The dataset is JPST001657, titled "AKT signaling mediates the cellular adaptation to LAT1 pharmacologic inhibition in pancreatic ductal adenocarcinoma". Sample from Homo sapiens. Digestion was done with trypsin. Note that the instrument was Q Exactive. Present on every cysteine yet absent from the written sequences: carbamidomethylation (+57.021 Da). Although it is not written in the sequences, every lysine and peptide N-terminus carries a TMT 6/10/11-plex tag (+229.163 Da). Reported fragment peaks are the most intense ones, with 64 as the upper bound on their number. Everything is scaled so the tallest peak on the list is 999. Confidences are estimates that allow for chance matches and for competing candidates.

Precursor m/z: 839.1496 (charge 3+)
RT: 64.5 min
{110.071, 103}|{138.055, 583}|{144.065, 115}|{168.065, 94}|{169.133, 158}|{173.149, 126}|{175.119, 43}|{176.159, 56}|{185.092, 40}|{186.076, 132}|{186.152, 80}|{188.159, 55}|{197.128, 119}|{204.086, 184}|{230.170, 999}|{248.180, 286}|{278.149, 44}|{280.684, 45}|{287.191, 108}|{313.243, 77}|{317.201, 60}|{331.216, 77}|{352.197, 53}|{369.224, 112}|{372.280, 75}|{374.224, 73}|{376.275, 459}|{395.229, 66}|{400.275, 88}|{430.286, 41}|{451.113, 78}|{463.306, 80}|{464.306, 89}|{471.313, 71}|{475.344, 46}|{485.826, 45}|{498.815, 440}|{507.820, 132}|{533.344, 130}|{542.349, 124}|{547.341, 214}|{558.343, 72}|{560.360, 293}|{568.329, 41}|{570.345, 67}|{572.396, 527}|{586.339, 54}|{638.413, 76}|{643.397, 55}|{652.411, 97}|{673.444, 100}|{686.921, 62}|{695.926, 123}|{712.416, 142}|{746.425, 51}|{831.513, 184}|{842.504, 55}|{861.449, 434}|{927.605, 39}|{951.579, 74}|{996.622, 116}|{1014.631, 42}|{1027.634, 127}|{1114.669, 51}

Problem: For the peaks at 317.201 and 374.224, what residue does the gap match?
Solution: Measured gap 57.023 versus residue mass 57.021: a match to glycine (G).

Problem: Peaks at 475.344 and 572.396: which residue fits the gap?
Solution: The residue mass of proline (P) is 97.053, which matches the gap of 97.052.

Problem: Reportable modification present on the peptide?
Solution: Yes. Modification entry: phosphorylation on S6.

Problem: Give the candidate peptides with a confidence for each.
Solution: SGPVKS[+79.9663]PPLSPVGTTPVK
Confidence: high

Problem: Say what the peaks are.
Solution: 230.170 (tag ion), 317.201 (b1+), 374.224 (b2+), 376.275 (y1+), 395.229 (internal PPLS), 464.306 (b5++), 475.344 (y2+), 498.815 (b6-H3PO4++), 542.349 (a4+), 547.341 (b7-H3PO4++), 570.345 (b4+), 572.396 (y3+), 652.411 (b9-H3PO4++), 673.444 (y4+), 695.926 (b10-H3PO4++), 831.513 (y6+), 927.605 (b5+), 996.622 (b6-H3PO4+), 1027.634 (y8+), 1114.669 (y9+)

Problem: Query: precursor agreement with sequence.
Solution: Theoretical m/z = 839.1550, thus error = -6.4 ppm.

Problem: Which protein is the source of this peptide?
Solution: Ashwin (C2orf49, Q9BVC5), residues 184 to 201.

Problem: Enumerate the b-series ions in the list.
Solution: b1, b2, b4 and b5.

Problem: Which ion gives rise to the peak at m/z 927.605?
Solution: m/z 927.605, ion b5+, the first 5 residues (SGPVK), charge 1+.